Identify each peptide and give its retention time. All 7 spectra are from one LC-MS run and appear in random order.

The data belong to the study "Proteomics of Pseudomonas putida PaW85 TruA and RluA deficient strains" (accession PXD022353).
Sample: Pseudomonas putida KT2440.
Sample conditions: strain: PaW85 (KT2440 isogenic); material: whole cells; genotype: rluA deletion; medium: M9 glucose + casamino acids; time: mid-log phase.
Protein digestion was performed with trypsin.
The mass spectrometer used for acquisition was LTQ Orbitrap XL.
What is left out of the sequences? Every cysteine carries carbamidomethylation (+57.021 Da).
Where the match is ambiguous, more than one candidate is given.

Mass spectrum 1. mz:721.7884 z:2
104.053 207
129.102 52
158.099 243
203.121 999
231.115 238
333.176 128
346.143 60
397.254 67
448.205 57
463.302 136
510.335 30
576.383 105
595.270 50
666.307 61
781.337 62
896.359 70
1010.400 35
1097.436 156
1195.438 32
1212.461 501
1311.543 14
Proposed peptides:
1. MVDSNDDAFDGEK | confident, 99%
Annotated peaks:
104.053	imm. M
129.102	y1-H2O
203.121	a2
231.115	b2
333.176	y3
346.143	b3
448.205	y4
595.270	y5
666.307	y6
781.337	y7
896.359	y8
1010.400	y9
1097.436	y10
1195.438	y11-NH3
1212.461	y11
1311.543	y12
Elution time: 72.8 minutes

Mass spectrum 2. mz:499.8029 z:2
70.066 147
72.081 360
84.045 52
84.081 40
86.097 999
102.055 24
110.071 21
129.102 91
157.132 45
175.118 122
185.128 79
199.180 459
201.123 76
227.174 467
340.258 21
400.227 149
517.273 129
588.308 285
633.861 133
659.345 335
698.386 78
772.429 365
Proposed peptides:
1. LLLAASASPR | confident, 99%
Annotated peaks:
70.066	imm. P
86.097	imm. L/I
157.132	internal-LA-CO
175.118	y1
185.128	internal-LA
199.180	a2
227.174	b2
340.258	b3
517.273	y5
588.308	y6
659.345	y7
772.429	y8
Elution time: 91.1 minutes

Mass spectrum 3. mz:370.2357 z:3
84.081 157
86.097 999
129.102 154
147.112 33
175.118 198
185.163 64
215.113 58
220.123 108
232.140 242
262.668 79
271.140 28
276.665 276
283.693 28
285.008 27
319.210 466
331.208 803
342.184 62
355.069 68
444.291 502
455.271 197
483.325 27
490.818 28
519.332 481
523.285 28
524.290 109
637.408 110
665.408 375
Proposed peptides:
1. AGGRIPLIVGR | confident, 99%
Annotated peaks:
86.097	imm. L/I
175.118	y1
215.113	y2-NH3
232.140	y2
276.665	b6++
331.208	y3
342.184	b4
444.291	y4
455.271	b5
490.818	y9++
519.332	y10++
637.408	a7
665.408	b7
Elution time: 99.7 minutes

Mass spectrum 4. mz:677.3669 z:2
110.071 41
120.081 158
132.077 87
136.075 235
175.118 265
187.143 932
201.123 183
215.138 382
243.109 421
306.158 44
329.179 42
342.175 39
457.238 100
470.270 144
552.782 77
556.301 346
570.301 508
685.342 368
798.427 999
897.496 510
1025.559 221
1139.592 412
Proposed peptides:
1. TLNQVIEHLMR | confident, 99%
Annotated peaks:
110.071	imm. H
175.118	y1
187.143	a2
215.138	b2
243.109	internal-NQ
306.158	y2
329.179	b3
342.175	internal-NQV
457.238	b4
556.301	b5
570.301	y9++
685.342	y5
798.427	b7
897.496	y7
1025.559	y8
1139.592	y9
Elution time: 184.8 minutes

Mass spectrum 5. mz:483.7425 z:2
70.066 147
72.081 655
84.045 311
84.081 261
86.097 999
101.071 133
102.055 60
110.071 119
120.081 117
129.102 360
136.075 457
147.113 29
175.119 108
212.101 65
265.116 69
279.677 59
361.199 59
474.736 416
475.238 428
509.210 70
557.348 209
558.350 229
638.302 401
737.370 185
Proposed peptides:
1. QTVYNWR | confident, 99%
Annotated peaks:
72.081	imm. V
84.045	imm. Q-NH3
101.071	a1
136.075	imm. Y
175.119	y1
212.101	b2-H2O
361.199	y2
474.736	p-H2O++
475.238	y3
638.302	y4
737.370	y5
Elution time: 90.9 minutes

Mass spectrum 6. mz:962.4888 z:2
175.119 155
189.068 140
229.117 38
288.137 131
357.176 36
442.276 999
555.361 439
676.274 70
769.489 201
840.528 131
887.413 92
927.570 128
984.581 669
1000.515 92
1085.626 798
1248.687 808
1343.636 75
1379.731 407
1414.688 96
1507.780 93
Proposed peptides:
1. GMVEQMYTGSATILPAVR | confident, 99%
Annotated peaks:
175.119	y1
189.068	b2
229.117	internal-VE
288.137	b3
357.176	internal-VEQ
442.276	y4
555.361	y5
676.274	b6
769.489	y7
840.528	y8
984.581	y10
1085.626	y11
1248.687	y12
1379.731	y13
1507.780	y14
Elution time: 180.1 minutes

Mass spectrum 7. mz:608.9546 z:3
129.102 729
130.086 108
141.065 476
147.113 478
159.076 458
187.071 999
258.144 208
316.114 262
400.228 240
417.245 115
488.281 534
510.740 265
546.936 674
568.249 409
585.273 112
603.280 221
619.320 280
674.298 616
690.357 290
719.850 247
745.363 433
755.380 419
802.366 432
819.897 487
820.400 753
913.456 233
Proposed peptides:
1. ADEAYRKADDAMAAAQK | confident, 99%
Annotated peaks:
129.102	y1-H2O
130.086	y1-NH3
147.113	y1
159.076	a2
187.071	b2
258.144	y2-NH3
316.114	b3
417.245	y4
488.281	y5
510.740	b9++
546.936	y15+++
568.249	b10++
585.273	y16+++
603.280	p-NH3+++
619.320	y6
690.357	y7
719.850	y13++
755.380	y14++
819.897	y15++
820.400	y15++ M+1
Elution time: 70.5 minutes